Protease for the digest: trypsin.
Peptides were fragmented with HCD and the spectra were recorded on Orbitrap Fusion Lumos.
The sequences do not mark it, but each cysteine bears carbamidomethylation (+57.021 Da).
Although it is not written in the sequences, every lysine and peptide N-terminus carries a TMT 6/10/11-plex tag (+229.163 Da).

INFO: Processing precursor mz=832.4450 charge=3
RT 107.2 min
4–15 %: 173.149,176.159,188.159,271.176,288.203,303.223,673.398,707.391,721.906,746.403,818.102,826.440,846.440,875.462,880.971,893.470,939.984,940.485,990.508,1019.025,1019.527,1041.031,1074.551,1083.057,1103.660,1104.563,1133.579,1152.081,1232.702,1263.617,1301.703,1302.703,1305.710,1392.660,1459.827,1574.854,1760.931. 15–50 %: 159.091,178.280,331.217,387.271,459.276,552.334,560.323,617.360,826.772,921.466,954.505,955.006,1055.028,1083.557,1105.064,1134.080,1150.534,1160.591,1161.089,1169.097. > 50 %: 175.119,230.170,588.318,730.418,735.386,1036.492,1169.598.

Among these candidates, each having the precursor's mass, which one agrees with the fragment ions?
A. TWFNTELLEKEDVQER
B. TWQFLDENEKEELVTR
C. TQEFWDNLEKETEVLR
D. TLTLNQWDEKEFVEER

Option: C; peptide: TQEFWDNLEKETEVLR. Series b and y, matched ions: 4 for A, 13 for B, 31 for C and 4 for D.

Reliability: very high, 99%
Peak identities: imm W (159.091); y1 (175.119); cleaved tag (230.170); y2-NH3 (271.176); y2 (288.203); a1 (303.223); b1 (331.217); y3 (387.271); b2 (459.276); y7²⁺ (552.334); a3 (560.323); b3 (588.318); y5 (617.360); y9²⁺ (673.398); a4 (707.391); y10-NH3²⁺ (721.906); y10²⁺ (730.418); b4 (735.386); y6 (746.403); prec-H2O³⁺ (826.440); prec-NH3³⁺ (826.772); b10²⁺ (875.462); y12²⁺ (880.971); a5 (893.470); b5 (921.466); b11²⁺ (939.984); b11²⁺ 13C (940.485); y13²⁺ (954.505); y13²⁺ 13C (955.006); b12²⁺ (990.508); y14²⁺ (1019.025); y14²⁺ 13C (1019.527); b6 (1036.492); b13²⁺ (1055.028); y15-NH3²⁺ (1074.551); y15²⁺ (1083.057); y15²⁺ 13C (1083.557); y7 (1103.660); b14²⁺ (1104.563); b14²⁺ 13C (1105.064); b7 (1150.534); y8 (1232.702); b8 (1263.617); b9 (1392.660); y10 (1459.827); y11 (1574.854); y12 (1760.931)